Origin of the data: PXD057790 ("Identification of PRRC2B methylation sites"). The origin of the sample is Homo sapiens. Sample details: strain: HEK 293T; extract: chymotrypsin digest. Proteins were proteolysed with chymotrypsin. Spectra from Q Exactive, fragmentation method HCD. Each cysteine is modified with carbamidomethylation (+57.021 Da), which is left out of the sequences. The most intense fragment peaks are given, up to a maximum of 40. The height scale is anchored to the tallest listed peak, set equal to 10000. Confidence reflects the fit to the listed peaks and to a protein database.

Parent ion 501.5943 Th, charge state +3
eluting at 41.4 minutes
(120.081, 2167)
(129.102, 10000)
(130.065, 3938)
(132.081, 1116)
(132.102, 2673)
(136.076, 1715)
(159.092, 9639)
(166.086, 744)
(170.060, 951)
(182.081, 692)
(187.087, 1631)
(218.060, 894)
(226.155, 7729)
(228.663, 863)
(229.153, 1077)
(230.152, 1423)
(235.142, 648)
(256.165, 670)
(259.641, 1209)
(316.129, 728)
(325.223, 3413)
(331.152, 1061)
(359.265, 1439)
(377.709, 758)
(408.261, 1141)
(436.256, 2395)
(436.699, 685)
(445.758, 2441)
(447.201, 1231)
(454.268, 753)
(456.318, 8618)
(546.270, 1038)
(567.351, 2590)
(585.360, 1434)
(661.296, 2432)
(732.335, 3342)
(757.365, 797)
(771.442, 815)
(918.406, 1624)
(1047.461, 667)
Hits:
- TKGCVDAWEPKVL, probability 99%
Modifications: only the fixed ones | Monoisotopic mass: 1501.7599 Da | Intensity explained: 62% | Bond coverage: 9 of 12 | Source protein: rRNA methyltransferase 3, mitochondrial (MRM3, Q9HC36) | Position in protein: 241-253 | Measured neutral mass: 1501.761 Da | Order taken from the database: T1-K2, G3-C4, K11-V12
Labelled peaks:
ion	m/z
y1	132.102
W immonium	159.092
int GC	218.060
int PK	226.155
y4²⁺	228.663
b2	230.152
int WE	316.129
int PKV	325.223
b6²⁺	331.152
y3	359.265
y6-NH3²⁺	377.709
b4	447.201
int EPKV	454.268
y4	456.318
b5	546.270
y5-H2O	567.351
y5	585.360
b6	661.296
b7	732.335
y6	771.442
b8	918.406
b9	1047.461